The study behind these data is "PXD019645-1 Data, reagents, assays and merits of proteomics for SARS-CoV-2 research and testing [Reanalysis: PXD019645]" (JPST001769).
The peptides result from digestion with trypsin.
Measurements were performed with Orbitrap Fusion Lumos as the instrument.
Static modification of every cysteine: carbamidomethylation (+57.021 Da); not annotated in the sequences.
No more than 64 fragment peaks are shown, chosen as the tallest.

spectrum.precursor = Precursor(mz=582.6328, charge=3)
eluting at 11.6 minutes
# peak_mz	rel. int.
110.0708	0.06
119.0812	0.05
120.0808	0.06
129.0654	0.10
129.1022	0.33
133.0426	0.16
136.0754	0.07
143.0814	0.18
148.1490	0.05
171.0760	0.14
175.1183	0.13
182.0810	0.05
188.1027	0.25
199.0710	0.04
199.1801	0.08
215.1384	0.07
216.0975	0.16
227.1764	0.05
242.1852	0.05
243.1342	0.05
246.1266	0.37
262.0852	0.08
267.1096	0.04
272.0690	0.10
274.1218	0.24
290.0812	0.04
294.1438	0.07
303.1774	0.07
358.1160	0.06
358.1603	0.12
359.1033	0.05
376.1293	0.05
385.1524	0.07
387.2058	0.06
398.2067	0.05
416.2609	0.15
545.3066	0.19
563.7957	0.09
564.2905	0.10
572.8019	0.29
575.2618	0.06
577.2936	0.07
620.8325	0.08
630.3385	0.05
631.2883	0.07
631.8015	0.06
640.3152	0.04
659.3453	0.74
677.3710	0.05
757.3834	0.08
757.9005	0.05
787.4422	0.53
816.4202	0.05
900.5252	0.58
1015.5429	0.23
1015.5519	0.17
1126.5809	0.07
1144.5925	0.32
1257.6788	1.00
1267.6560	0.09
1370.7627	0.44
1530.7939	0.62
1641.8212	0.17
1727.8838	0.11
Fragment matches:
mz,ion
175.1183,y1
303.1774,y2
416.2609,y3
545.3066,y4
659.3453,y5
787.4422,y6
900.5252,y7
1015.5519,y8
1144.5925,y9
572.8019,y9²⁺
1257.6788,y10
1370.7627,y11
1530.7939,y12
816.4202,y13²⁺
216.0975,b2
376.1293,b3
1126.5809,y9-H2O
563.7957,y9-H2O²⁺
564.2905,y9-NH3²⁺
620.8325,y10-NH3²⁺
677.3710,y11-NH3²⁺
757.3834,y12-NH3²⁺
199.0710,b2-NH3
358.1160,b3-H2O
359.1033,b3-NH3
188.1027,a2
199.1801,internal-II-CO
215.1384,internal-IE-CO
227.1764,internal-II
242.1852,internal-LK
243.1342,internal-IE
246.1266,internal-CI-CO
262.0852,internal-TC
274.1218,internal-CI
358.1603,internal-IED
387.2058,internal-CII
133.0426,immonium C(cam)
Assignment: NTCIIEDLKNELQR
Conf.: very strong, 99%
Alternatives: nothing close
Modifications: only the fixed ones
Theoretical neutral mass: 1744.8778 Da
Mass error: -0.7 ppm
Matched intensity: 76%
Bond coverage: 13 of 13
Precursor neutral mass: 1744.877 Da
Order taken from the database: none